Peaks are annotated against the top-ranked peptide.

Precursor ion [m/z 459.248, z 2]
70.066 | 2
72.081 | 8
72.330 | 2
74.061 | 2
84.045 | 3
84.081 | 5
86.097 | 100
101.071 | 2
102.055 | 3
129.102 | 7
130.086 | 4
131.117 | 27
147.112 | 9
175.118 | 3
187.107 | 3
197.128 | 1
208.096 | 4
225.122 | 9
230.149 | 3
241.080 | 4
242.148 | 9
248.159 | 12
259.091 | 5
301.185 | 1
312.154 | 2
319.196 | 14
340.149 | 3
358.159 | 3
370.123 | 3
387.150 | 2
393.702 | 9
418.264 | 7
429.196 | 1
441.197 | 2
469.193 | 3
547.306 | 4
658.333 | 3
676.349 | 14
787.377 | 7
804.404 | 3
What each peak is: 147.112 -> y(1), 248.159 -> y(2), 319.196 -> y(3), 418.264 -> y(4), 547.306 -> y(5), 676.349 -> y(6), 804.404 -> y(7), 242.148 -> b(2), 129.102 -> y(1)-H2O, 130.086 -> y(1)-NH3, 230.149 -> y(2)-H2O, 301.185 -> y(3)-H2O, 658.333 -> y(6)-H2O, 787.377 -> y(7)-NH3, 393.702 -> y(7)-H2O++, 225.122 -> b(2)-NH3, 241.080 -> internal EE-H2O, 259.091 -> internal EE, 340.149 -> internal EEV-H2O, 358.159 -> internal EEV, 387.150 -> internal QEE, 429.196 -> internal EEVA, 72.081 -> immonium V, 74.061 -> immonium T, 84.045 -> immonium E-H2O, 84.081 -> immonium K-NH3, 86.097 -> immonium L/I, 101.071 -> immonium Q, 102.055 -> immonium E
Interpretation: LQEEVATK (very high, 99%)
Backbone bonds with an ion: 7 of 7 | Stretches of unproven order: none

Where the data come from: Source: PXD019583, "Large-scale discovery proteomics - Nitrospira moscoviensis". The sample comes from Nitrospira moscoviensis. Recorded for this sample: run type: fraction series; strain: M-1; genome: NZ_CP011801.1; material: cells; medium: NOB mineral salts medium with nitrite; setting: membrane bioreactor, steady state; extract: soluble protein fraction, high pH reversed-phase fractionated; fraction: high pH fraction 1. For digestion, trypsin was used. The peptides were measured on Q Exactive.